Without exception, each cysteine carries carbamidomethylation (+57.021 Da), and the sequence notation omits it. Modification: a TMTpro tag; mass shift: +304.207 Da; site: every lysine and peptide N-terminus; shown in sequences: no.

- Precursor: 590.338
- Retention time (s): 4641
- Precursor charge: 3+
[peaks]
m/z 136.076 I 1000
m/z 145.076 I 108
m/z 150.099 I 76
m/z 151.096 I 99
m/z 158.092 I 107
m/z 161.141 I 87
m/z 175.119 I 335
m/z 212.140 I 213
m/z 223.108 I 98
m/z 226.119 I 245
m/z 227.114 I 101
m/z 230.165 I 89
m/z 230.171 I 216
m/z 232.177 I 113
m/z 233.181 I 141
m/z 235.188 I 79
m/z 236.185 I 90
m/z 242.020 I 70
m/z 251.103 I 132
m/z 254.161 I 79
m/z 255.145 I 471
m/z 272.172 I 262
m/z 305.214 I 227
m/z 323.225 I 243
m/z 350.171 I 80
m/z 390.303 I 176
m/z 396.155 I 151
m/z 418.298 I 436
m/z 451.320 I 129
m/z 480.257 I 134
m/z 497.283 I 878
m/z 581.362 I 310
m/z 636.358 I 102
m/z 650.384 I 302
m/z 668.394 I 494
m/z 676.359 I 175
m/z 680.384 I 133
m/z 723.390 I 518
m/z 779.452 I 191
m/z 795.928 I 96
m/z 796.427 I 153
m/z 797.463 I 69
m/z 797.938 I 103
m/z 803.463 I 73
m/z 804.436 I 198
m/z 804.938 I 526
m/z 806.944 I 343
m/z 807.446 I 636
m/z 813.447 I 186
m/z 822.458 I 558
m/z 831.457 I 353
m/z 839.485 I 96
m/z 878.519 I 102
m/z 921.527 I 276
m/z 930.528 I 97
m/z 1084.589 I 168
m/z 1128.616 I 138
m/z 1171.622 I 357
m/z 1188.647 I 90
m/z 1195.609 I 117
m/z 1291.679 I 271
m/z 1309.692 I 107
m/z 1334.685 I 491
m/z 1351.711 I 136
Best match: IYSYVVSRPQPR - 99%
Modifications: only the fixed ones
Chemical formula: C75[13C]7H130N20[15N]2O21
Calculated mass: 1767.9956 Da
Matched intensity: 65%
Organism: Mus musculus
Neutral mass: 1767.992 Da
Residues whose order the peaks leave open: V6-R8, P9-Q10
Annotation: 136.076 imm(Y); 497.283 y4; 822.458 y7-NH3; 723.390 y6-NH3; 668.394 b3; 1334.685 y11-NH3; 255.145 y2-NH3; 418.298 b1; 1171.622 y10-NH3; 831.457 b4; 175.119 y1; 581.362 b2; 650.384 b3-H2O; 921.527 y8-NH3; 272.172 y2; 226.119 int(PQ); 305.214 tag ion; 813.447 b4-H2O; 390.303 a1; 676.359 y11²⁺; 1084.589 y9-NH3; 1351.711 y11; 480.257 y4-NH3; 251.103 int(YS); 158.092 y1-NH3; 636.358 y5-NH3; 223.108 int(YS-CO); 930.528 b5; 839.485 y7; 1188.647 y10; 350.171 int(SYV); 254.161 y2-H2O; 803.463 a4

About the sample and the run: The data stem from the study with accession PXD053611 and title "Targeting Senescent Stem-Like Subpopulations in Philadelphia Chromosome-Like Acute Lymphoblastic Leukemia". Sample from Mus musculus. Cells were lysed, digested, desalted and labelled with TMT16, then pooled. The pool was separated by high-pH HPLC into 40 fractions concatenated to 20. Phosphopeptides were enriched with TiO2 and analysed on a Q Exactive HF. Digest: trypsin. Which instrument and fragmentation? Q Exactive HF and HCD.